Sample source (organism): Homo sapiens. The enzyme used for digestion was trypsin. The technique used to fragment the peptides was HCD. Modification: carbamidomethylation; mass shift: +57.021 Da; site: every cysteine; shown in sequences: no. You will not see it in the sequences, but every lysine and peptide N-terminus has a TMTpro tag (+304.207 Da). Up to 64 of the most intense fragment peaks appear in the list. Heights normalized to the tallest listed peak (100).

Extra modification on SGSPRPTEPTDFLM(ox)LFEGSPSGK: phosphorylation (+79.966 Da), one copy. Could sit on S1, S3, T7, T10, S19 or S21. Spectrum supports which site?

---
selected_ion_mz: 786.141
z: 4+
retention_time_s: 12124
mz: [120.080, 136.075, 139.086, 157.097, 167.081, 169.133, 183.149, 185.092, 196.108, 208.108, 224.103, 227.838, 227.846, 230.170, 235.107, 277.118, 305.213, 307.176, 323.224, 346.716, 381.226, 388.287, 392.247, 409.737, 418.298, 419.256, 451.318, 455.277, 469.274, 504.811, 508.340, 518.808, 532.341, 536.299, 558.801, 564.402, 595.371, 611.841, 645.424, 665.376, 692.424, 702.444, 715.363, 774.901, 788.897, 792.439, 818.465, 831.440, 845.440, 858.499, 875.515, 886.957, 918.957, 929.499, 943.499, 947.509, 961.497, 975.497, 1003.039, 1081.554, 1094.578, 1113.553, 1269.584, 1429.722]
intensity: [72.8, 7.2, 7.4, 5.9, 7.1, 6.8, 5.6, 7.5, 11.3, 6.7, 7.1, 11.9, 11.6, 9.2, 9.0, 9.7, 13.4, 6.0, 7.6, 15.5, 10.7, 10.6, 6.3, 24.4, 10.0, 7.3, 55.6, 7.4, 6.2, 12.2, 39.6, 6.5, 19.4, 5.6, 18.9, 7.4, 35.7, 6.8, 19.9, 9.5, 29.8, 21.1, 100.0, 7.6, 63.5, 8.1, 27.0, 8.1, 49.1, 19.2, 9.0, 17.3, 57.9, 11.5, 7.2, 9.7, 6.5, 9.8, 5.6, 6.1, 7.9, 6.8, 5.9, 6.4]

SGSPRPTEPTDFLM(ox)LFEGS(ph)PSGK, modified at S19. A modification at S19 accounts for y4^2+ at 346.716, y3 at 595.371 and y4 at 692.424, whereas one at S21 does not. b11^2+ at 715.363, b12^2+ at 788.897 and b14^2+ at 918.957: consistent with S19, not with T10. b11^2+ at 715.363, b12^2+ at 788.897 and b14^2+ at 918.957 can be explained by S19 but not by T7.

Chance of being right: 0.99
Identified fragments: 451.318 is y1, 508.340 is y2, 595.371 is y3, 692.424 is y4, 346.716 is y4^2+, 392.247 is b1, 536.299 is b3, 558.801 is b8^2+, 1429.722 is b11, 715.363 is b11^2+, 788.897 is b12^2+, 845.440 is b13^2+, 918.957 is b14^2+, 975.497 is b15^2+, 1113.553 is b17^2+, 381.226 is y5-98^2+, 818.465 is y6-98, 409.737 is y6-98^2+, 947.509 is y7-98, 1094.578 is y8-98, 157.097 is int SP-28, 167.081 is int SP-18, 185.092 is int SP, 277.118 is int FE, 120.080 is F immonium, 305.213 is whole tag